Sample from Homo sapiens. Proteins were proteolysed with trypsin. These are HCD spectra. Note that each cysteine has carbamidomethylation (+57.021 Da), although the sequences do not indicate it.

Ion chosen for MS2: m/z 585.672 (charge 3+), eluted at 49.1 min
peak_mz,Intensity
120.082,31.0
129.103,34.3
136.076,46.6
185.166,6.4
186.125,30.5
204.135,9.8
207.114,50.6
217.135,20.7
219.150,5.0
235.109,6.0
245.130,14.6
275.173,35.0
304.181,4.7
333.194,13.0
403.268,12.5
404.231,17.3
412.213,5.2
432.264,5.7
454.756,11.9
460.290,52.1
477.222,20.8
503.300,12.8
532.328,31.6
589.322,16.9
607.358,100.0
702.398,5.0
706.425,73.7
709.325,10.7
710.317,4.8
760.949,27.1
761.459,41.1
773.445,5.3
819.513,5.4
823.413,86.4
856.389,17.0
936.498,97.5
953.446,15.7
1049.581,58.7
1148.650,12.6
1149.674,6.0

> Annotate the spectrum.
204.135 y2 +GK; 275.173 y3 +A; 403.268 y4 +K; 460.290 y5 +G; 607.358 y6 +F; 304.181 y6^2; 706.425 y7 +V; 819.513 y8 +I; 760.949 y14^2; 235.109 b2 +AY; 823.413 b7; 412.213 b7^2; 936.498 b8 +I; 1049.581 b9 +I; 1148.650 b10 +V; 129.103 y1-H2O; 186.125 y2-H2O; 207.114 a2; 333.194 int FGK; 404.231 int FGKA; 432.264 int VFGK; 120.082 Imm-F; 136.076 Imm-Y

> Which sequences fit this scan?
- AYGIRFDIIVFGKAGK - high

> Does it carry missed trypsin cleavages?
2 left uncut: after R5 and K13.

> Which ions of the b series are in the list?
b2, b7, b8, b9 and b10.

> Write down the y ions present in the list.
y2, y3, y4, y5, y6, y7, y8 and y14.

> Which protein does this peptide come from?
P2X purinoceptor 4 (P2RX4, Q99571), residues 314 to 329.